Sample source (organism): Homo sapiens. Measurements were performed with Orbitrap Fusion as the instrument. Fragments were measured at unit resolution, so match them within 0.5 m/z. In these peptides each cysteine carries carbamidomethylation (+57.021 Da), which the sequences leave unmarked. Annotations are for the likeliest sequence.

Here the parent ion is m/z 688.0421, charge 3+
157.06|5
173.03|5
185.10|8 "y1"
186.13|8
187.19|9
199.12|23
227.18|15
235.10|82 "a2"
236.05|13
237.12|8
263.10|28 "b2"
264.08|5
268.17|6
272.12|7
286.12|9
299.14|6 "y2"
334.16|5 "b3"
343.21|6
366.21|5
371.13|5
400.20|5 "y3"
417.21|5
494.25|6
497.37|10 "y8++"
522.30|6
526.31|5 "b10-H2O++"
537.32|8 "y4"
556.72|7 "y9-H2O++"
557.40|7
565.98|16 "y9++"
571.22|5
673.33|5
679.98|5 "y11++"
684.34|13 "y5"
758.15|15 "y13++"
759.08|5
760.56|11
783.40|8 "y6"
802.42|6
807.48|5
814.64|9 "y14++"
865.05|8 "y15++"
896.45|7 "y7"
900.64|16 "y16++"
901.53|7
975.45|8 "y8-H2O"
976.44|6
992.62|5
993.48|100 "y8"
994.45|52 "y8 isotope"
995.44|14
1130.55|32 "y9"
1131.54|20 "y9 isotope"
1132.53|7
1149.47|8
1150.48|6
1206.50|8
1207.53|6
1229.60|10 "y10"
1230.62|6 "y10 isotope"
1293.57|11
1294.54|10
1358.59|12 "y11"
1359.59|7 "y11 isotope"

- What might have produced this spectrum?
  YVATLGVEVHPLVFHTNR(+10)
Assignment confidence: secure, 99%